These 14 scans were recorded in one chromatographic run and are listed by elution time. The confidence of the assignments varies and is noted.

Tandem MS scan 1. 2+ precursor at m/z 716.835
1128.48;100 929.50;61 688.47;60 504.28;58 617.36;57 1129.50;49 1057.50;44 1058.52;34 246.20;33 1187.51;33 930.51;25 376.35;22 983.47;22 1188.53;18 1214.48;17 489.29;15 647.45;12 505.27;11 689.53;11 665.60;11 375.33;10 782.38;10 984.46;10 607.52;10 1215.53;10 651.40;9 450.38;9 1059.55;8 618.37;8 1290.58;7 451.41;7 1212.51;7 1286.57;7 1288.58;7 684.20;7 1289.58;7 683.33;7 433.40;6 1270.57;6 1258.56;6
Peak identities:
| m/z | ion |
|---|---|
| 246.20 | y2 +AR |
| 375.33 | y3 +E |
| 504.28 | y4 +E |
| 782.38 | y6 +YD |
| 1057.50 | y8 +GW[Dioxidation] |
| 376.35 | b1 +[iTRAQ8plex]-A |
| 433.40 | b2 +G |
| 651.40 | b3 +W[Dioxidation] |
| 929.50 | b5 +YD |
| 1187.51 | b7 +EE |
| 1258.56 | b8 +A |
| 983.47 | y7-17 |
| 505.27 | y4 13C |
| 930.51 | b5 13C |
| 984.46 | y7-17 13C |
| 1188.53 | b7 13C |
Top hit: [iTRAQ8plex]-AGW[Dioxidation]YDEEAR
ID confidence: strong
Other possibilities: none found
PTMs: an iTRAQ 8-plex tag on the N-terminus and dioxidation on W3; Intensity explained: 45%; Source protein: E3 ubiquitin-protein ligase TRIM56 (Trim56, A6J044); Order taken from the database: Y4-D5

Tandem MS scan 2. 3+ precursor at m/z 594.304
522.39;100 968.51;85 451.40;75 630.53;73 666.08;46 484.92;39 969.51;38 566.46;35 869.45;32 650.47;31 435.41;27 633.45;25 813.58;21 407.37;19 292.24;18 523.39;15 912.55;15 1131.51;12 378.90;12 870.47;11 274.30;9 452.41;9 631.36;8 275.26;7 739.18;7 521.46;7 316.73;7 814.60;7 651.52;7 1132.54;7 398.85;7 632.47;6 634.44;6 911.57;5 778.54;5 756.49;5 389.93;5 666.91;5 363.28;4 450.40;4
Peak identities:
| m/z | ion |
|---|---|
| 451.40 | y1 +K[iTRAQ8plex] |
| 522.39 | y2 +A |
| 650.47 | y3 +Q |
| 813.58 | y4 +M[Dioxidation] |
| 407.37 | y4^2+ |
| 274.30 | b2^2+ +[iTRAQ8plex]-QN |
| 968.51 | b5 +YEE |
| 484.92 | b5^2+ |
| 1131.51 | b6 +M[Dioxidation] |
| 566.46 | b6^2+ |
| 630.53 | b7^2+ +Q |
| 666.08 | b8^2+ +A |
| 633.45 | y3-17 |
| 452.41 | y1 13C |
| 523.39 | y2 13C |
| 634.44 | y3-17 13C |
| 651.52 | y3 13C |
| 814.60 | y4 13C |
| 969.51 | b5 13C |
| 1132.54 | b6 13C |
Top hit: [iTRAQ8plex]-QNYEEM[Dioxidation]QAK[iTRAQ8plex]
ID confidence: strong
Other possibilities: none found
PTMs: an iTRAQ 8-plex tag on the N-terminus, dioxidation on M6 and an iTRAQ 8-plex tag on K9; Intensity explained: 77%; Order taken from the database: Q1-N2, Y3-E5

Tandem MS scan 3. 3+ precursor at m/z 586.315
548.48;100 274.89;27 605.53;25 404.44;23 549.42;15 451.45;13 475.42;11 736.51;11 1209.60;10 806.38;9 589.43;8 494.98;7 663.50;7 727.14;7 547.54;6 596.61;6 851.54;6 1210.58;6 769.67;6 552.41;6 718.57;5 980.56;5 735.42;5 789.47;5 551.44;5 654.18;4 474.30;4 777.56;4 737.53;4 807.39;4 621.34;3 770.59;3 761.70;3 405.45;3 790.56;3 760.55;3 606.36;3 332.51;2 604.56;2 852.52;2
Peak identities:
| m/z | ion |
|---|---|
| 451.45 | y1 +K[iTRAQ8plex] |
| 548.48 | y2 +P |
| 274.89 | y2^2+ |
| 663.50 | y3 +D |
| 777.56 | y4 +N |
| 404.44 | b1 +[iTRAQ8plex]-V |
| 475.42 | b2 +A |
| 589.43 | b3 +N |
| 736.51 | b4 +F |
| 851.54 | b5 +D |
| 980.56 | b6 +E |
| 1209.60 | b8 +ND |
| 605.53 | b8^2+ |
| 760.55 | y4-17 |
| 718.57 | b4-18 |
| 405.45 | b1 13C |
| 549.42 | y2 13C |
| 737.53 | b4 13C |
| 852.52 | b5 13C |
| 1210.58 | b8 13C |
Top hit: [iTRAQ8plex]-VANFDENDPK[iTRAQ8plex]
ID confidence: very strong
Other possibilities: none found
PTMs: an iTRAQ 8-plex tag on the N-terminus and an iTRAQ 8-plex tag on K10; Intensity explained: 76%; Source protein: Rab GDP dissociation inhibitor alpha (Gdi1, P50398); Order taken from the database: none

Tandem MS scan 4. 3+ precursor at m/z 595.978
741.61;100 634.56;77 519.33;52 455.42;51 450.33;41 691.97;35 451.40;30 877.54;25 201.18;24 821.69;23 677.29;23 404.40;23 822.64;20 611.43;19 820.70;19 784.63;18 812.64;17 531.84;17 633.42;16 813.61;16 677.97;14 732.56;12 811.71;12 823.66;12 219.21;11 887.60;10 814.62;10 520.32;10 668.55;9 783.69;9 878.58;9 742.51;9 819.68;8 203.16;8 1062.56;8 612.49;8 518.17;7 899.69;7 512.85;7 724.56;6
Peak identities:
| m/z | ion |
|---|---|
| 611.43 | y2 +C[Carbamidomethyl]K[iTRAQ8plex] |
| 724.56 | y3 +I |
| 887.60 | y4 +Y |
| 512.85 | y5^2+ +D[Cation:Na] |
| 634.56 | y8^2+ +ATA |
| 691.97 | y9^2+ +D |
| 404.40 | b1 +[iTRAQ8plex]-V |
| 519.33 | b2 +D |
| 899.69 | b6 |
| 450.33 | b6^2+ |
| 1062.56 | b7 +Y |
| 531.84 | b7^2+ |
| 668.55 | b9^2+ +IC[Carbamidomethyl] |
| 520.32 | b2 13C |
| 612.49 | y2 13C |
Top hit: [iTRAQ8plex]-VDATADYIC[Carbamidomethyl]K[iTRAQ8plex] and a sodium ion in place of a proton (+21.982 Da), position not fixed by the fragments
ID confidence: strong
Other possibilities: none found
Source protein: ATP-citrate synthase (Acly, P16638)

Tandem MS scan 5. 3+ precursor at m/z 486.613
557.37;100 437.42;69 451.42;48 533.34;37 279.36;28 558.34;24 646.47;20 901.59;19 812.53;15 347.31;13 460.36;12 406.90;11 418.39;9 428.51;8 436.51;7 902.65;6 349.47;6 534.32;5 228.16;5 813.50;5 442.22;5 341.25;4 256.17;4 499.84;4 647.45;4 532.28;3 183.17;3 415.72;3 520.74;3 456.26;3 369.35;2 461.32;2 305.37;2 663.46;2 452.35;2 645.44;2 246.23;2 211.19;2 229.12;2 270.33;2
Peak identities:
| m/z | ion |
|---|---|
| 246.23 | y2 +AR |
| 347.31 | y3 +T |
| 460.36 | y4 +I |
| 557.37 | y5 +P |
| 279.36 | y5^2+ |
| 349.47 | y7^2+ +S[Dehydrated]A |
| 812.53 | y8 +D |
| 520.74 | y10^2+ +DI |
| 418.39 | b1 +[iTRAQ8plex]-L |
| 533.34 | b2 +D |
| 646.47 | b3 +I |
| 415.72 | b5^2+ +DS[Dehydrated] |
| 901.59 | b6 +A |
| 451.42 | b6^2+ |
| 499.84 | b7^2+ +P |
| 228.16 | y2-18 |
| 406.90 | y8^2+ or b5-18^2+ |
| 461.32 | y4 13C |
| 534.32 | b2 13C |
| 558.34 | y5 13C |
| 647.45 | b3 13C |
| 813.50 | y8 13C |
| 902.65 | b6 13C |
Top hit: [iTRAQ8plex]-LDIDS[Dehydrated]APITAR
ID confidence: weak
Other possibilities: [iTRAQ8plex]-LDID[Dehydrated]SAPITAR (very weak)
The doubt is over which residue is modified.

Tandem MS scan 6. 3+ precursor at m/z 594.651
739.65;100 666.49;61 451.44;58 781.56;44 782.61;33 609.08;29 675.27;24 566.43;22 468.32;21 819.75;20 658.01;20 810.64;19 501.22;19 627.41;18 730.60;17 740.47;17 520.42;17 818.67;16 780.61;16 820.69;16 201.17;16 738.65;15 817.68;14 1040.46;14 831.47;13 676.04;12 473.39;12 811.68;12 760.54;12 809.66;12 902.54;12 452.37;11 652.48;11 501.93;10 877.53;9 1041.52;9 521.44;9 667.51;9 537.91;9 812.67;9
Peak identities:
| m/z | ion |
|---|---|
| 451.44 | y1 +K[iTRAQ8plex] |
| 566.43 | y2 +D |
| 760.54 | y4 +GD[Cation:Na] |
| 831.47 | y5 +A |
| 902.54 | y6 +A |
| 501.22 | y7^2+ +V |
| 658.01 | y10^2+ +LAE |
| 468.32 | b1 +[iTRAQ8plex]-Y |
| 652.48 | b3 +LA |
| 781.56 | b4 +E |
| 609.08 | b9^2+ |
| 666.49 | b10^2+ +D |
| 452.37 | y1 13C |
Top hit: [iTRAQ8plex]-YLAEVAAGDDK[iTRAQ8plex] plus a sodium ion in place of a proton (+21.982 Da), site not determined
ID confidence: strong
Other possibilities: none found
Source protein: 14-3-3 protein zeta/delta (Ywhaz, P63102)

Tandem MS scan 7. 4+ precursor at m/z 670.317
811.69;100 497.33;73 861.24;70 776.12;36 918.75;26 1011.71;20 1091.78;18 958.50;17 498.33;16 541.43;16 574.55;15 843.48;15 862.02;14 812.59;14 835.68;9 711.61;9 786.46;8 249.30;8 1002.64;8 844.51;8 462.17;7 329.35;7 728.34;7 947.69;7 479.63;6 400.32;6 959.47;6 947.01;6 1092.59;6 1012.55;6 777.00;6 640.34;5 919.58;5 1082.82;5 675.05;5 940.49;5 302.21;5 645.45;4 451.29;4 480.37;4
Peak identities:
| m/z | ion |
|---|---|
| 400.32 | y3 +PQR |
| 497.33 | y4 +P |
| 249.30 | y4^2+ |
| 329.35 | y5^2+ +C[Carbamidomethyl] |
| 786.46 | y6 +E |
| 843.48 | y7 +G |
| 958.50 | y8 +D |
| 711.61 | b9^2+ |
| 776.12 | b10^2+ +E |
| 811.69 | b11^2+ +A |
| 861.24 | b12^2+ +V |
| 918.75 | b13^2+ +D |
| 947.01 | b14^2+ +G |
| 1011.71 | b15^2+ +E |
| 1091.78 | b16^2+ +C[Carbamidomethyl] |
| 640.34 | y5-17 |
| 940.49 | y8-18 |
| 498.33 | y4 13C |
| 844.51 | y7 13C |
| 959.47 | y8 13C |
Top hit: [iTRAQ8plex]-VTAVDW[Dioxidation]HFEEAVDGEC[Carbamidomethyl]PPQR
ID confidence: moderate
Other possibilities: none found

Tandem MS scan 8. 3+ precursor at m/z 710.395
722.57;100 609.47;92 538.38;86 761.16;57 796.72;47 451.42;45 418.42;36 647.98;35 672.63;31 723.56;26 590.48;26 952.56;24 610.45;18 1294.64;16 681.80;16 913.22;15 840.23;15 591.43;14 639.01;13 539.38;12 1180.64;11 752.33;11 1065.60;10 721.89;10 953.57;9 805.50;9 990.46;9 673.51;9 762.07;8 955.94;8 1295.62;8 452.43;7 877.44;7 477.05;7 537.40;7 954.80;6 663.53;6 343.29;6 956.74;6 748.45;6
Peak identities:
| m/z | ion |
|---|---|
| 451.42 | y1 +K[iTRAQ8plex] |
| 538.38 | y2 +S |
| 609.47 | y3 +A |
| 722.57 | y4 +L |
| 418.42 | b1 +[iTRAQ8plex]-I |
| 590.48 | b3 +GN[Deamidated] |
| 748.45 | b5 +TG |
| 805.50 | b6 +G |
| 952.56 | b7 +M[Oxidation] |
| 477.05 | b7^2+ |
| 1065.60 | b8 +L |
| 1180.64 | b9 +D |
| 1294.64 | b10 +N |
| 647.98 | b10^2+ |
| 761.16 | b12^2+ +IL |
| 796.72 | b13^2+ +A |
| 840.23 | b14^2+ +S |
| 639.01 | b10-18^2+ |
| 452.43 | y1 13C |
| 539.38 | y2 13C |
| 610.45 | y3 13C |
| 723.56 | y4 13C |
| 953.57 | b7 13C |
| 1295.62 | b10 13C |
Top hit: [iTRAQ8plex]-IGN[Deamidated]TGGM[Oxidation]LDNILASK[iTRAQ8plex]
ID confidence: strong
Other possibilities: none found
PTMs: an iTRAQ 8-plex tag on the N-terminus, deamidation on N3, oxidation on M7 and an iTRAQ 8-plex tag on K15; Intensity explained: 81%; Source protein: ATP-citrate synthase (Acly, P16638); Order taken from the database: G2-N3, T4-G5

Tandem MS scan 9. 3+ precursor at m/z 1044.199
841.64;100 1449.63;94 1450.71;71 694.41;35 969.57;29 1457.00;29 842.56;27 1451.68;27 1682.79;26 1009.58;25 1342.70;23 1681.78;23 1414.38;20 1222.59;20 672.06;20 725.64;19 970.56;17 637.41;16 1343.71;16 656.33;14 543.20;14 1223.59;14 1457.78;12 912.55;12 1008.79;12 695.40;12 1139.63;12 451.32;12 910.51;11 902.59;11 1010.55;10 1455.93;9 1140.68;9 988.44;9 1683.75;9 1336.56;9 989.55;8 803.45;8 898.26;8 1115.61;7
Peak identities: nothing assigned
Top hit: no confident match

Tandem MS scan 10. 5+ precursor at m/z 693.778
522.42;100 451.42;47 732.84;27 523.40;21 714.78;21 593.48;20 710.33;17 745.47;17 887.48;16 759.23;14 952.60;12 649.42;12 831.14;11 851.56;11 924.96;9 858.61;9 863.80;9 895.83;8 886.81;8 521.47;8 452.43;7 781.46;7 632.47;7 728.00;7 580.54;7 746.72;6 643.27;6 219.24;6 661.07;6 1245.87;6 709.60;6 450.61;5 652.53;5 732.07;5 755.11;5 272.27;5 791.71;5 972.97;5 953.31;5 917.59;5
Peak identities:
| m/z | ion |
|---|---|
| 451.42 | y1 +K[iTRAQ8plex] |
| 522.42 | y2 +A |
| 593.48 | y3 +A |
| 661.07 | y10^2+ |
| 632.47 | b3 +[iTRAQ8plex]-LVD |
| 745.47 | b4 +I |
| 858.61 | b5 +I |
| 972.97 | b11^2+ |
| 1245.87 | b16^2+ |
| 452.43 | y1 13C |
| 523.40 | y2 13C |
Top hit: [iTRAQ8plex]-LVDIIC[Carbamidomethyl]DK[iTRAQ8plex]M[Dioxidation]SESLETDPAITAAK[iTRAQ8plex]
ID confidence: very weak
Other possibilities: none found

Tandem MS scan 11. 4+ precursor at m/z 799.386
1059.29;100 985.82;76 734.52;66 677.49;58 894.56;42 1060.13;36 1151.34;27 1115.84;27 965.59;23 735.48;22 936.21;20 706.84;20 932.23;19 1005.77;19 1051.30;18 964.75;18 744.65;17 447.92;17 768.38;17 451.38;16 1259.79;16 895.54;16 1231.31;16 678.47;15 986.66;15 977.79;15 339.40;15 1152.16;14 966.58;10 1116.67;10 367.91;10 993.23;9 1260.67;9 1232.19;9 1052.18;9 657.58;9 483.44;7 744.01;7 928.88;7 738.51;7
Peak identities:
| m/z | ion |
|---|---|
| 451.38 | y1 +K[iTRAQ8plex] |
| 677.49 | y3 +PE |
| 339.40 | y3^2+ |
| 734.52 | y4 +G |
| 367.91 | y4^2+ |
| 894.56 | y5 +C[Carbamidomethyl] |
| 447.92 | y5^2+ |
| 965.59 | y6 +A |
| 483.44 | y6^2+ |
| 936.21 | b13^2+ |
| 985.82 | b14^2+ +V |
| 1059.29 | b15^2+ +F |
| 1115.84 | b16^2+ +I |
| 1151.34 | b17^2+ +A |
| 1231.31 | b18^2+ +C[Carbamidomethyl] |
| 1259.79 | b19^2+ +G |
| 678.47 | y3 13C |
| 735.48 | y4 13C |
| 895.54 | y5 13C |
| 966.58 | y6 13C |
Top hit: [iTRAQ8plex]-QVTC[Carbamidomethyl]LH[Oxidation]DFFGDDDVFIAC[Carbamidomethyl]GPEK[iTRAQ8plex]
ID confidence: very weak
Other possibilities: none found

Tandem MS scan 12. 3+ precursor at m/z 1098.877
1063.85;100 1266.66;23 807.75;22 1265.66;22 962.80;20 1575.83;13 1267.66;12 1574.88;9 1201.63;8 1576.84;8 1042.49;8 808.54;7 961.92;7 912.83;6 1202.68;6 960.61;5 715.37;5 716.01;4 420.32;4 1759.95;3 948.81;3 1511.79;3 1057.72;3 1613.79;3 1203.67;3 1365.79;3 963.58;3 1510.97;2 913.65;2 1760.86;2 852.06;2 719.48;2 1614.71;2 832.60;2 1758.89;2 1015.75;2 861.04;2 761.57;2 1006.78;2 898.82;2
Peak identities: nothing assigned
Top hit: unassigned

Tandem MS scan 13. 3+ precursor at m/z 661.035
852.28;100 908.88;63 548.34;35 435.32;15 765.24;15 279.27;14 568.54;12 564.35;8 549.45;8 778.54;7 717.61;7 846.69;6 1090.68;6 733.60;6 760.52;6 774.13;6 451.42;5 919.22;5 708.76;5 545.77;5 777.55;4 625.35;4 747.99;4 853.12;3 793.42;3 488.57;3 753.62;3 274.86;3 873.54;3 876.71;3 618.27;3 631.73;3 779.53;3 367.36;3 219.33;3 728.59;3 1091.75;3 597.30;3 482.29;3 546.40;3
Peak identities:
| m/z | ion |
|---|---|
| 279.27 | y2 +LF |
| 435.32 | y3 +R |
| 548.34 | y4 +L |
| 274.86 | y4^2+ |
| 778.54 | y6 +ET |
| 568.54 | y9^2+ +EDL |
| 733.60 | b4 |
| 846.69 | b5 +L |
| 1090.68 | b7 +ED |
| 717.61 | b10^2+ +LET |
| 774.13 | b11^2+ +L |
| 852.28 | b12^2+ +R |
| 908.88 | b13^2+ +L |
| 760.52 | y6-18 |
| 765.24 | b11-18^2+ |
| 549.45 | y4 13C |
| 779.53 | y6 13C |
| 1091.75 | b7 13C |
Top hit: [iTRAQ8plex]-NSNILEDLETLRLF
ID confidence: very strong
Other possibilities: none found
PTMs: an iTRAQ 8-plex tag on the N-terminus; Intensity explained: 80%; Source protein: Coatomer subunit delta (Arcn1, Q66H80); Order taken from the database: N1-I4, E6-D7, E9-T10

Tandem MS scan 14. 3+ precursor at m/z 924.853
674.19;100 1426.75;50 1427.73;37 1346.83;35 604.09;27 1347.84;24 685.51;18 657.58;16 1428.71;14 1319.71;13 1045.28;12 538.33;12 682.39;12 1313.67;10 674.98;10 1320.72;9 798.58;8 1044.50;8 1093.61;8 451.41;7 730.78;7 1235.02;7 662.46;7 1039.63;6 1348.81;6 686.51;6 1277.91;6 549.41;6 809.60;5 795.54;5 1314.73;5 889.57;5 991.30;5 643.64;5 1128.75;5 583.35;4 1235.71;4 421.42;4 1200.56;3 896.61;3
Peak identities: nothing assigned
Top hit: unassigned

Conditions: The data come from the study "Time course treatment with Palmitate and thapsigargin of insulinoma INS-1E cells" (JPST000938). This one is from Rattus rattus. Rat INS-1E insulinoma cells were treated with palmitate or thapsigargin over a time course (0, 4, 16, 24 h) in biological duplicate, each set labelled with iTRAQ 8-plex. The study maps the beta-cell proteome response to lipotoxicity and ER stress. Sample conditions: material: INS-1E insulinoma cells; strain: INS-1E. Digestion enzyme: trypsin. Spectra were recorded on LTQ Orbitrap Velos using CID fragmentation. Low-resolution MS/MS; allow 0.5 m/z on fragment masses.